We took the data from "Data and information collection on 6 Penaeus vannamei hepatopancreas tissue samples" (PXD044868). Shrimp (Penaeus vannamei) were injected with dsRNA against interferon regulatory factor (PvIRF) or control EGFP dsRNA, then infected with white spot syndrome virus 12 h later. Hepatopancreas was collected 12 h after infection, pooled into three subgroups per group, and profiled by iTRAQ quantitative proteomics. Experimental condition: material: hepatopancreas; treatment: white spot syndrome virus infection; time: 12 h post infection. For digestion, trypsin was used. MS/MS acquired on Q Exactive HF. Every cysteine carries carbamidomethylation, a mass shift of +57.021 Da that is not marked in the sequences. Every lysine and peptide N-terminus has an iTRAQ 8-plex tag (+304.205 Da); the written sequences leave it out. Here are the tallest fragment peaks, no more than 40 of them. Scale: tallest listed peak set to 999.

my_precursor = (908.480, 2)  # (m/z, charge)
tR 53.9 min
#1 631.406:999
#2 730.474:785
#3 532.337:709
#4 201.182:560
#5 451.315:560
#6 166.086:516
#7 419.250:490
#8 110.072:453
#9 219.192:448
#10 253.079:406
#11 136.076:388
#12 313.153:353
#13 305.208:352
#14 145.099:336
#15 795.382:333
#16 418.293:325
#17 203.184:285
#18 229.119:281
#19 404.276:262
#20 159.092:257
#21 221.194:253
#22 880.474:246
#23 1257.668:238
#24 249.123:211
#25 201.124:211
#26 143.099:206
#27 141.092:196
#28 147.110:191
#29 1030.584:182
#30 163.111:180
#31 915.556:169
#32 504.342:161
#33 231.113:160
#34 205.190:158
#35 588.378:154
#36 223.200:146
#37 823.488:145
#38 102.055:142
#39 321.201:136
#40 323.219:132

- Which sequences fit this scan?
  NIVVGQDSGTVEFF
Reliability: almost certain, 99%

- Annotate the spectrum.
  imm E 102.06
y1+ 166.09
y2+ 313.15
b1+ 419.25
a2+ 504.34
b2+ 532.34
b3+ 631.41
b4+ 730.47
b6+ 915.56
b7+ 1030.58
b10-H2O+ 1257.67

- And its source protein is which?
  Myosin heavy chain type 1 (C7M84_008946, A0A423T857), residues 94 to 107.

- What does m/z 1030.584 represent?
  m/z 1030.584, ion b7+, the first 7 residues (NIVVGQD), charge 1+.